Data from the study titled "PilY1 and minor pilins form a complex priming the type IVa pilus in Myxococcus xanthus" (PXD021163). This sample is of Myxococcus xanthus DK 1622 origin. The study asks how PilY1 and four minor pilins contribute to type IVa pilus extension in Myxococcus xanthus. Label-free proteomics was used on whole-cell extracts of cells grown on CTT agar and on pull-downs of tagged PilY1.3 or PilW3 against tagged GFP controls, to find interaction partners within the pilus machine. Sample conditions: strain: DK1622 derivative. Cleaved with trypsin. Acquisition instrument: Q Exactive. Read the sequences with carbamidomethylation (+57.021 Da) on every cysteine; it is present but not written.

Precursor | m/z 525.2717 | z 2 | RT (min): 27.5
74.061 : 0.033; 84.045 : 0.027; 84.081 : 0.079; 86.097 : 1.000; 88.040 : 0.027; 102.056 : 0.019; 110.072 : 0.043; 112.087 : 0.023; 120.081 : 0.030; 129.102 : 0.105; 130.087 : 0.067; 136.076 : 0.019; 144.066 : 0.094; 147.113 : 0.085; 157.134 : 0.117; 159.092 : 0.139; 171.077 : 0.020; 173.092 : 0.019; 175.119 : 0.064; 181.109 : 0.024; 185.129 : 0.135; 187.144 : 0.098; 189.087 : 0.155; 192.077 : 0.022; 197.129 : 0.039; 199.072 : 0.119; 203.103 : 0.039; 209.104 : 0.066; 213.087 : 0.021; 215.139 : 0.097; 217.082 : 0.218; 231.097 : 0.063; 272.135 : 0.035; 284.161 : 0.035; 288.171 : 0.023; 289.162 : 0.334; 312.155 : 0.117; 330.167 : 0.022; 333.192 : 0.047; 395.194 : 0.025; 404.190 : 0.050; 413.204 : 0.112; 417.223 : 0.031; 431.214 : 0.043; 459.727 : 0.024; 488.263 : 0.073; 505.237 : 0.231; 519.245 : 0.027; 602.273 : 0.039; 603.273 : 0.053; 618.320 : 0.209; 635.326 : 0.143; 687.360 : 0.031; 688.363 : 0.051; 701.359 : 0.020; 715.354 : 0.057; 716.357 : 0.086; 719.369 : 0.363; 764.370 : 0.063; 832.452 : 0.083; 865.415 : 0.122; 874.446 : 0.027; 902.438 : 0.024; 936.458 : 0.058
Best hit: IATEFANAGR
Confidence: confident
Modified residues: none
Precursor error: -1.2 ppm
Share of listed intensity explained: 34%
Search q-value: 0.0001
Peak labels:
* 175.119 = y(1)
* 417.223 = y(4)
* 488.263 = y(5)
* 635.326 = y(6)
* 764.370 = y(7)
* 865.415 = y(8)
* 936.458 = y(9)
* 185.129 = b(2)
* 459.727 = y(9)-18^2
* 157.134 = a(2)
* 74.061 = Imm-T
* 84.045 = Imm-E-18
* 86.097 = Imm-L/I
* 102.056 = Imm-E
* 112.087 = Imm-R-17
* 120.081 = Imm-F
Likely interfering peptide: DTLTITDNR (2+, m/z 524.77): b(2) 217.082, y(2) 289.162, b(3) 330.167, y(3) 404.190, b(4) 431.214, y(4) 505.237, y(5) 618.320, y(6) 719.369, y(7) 832.452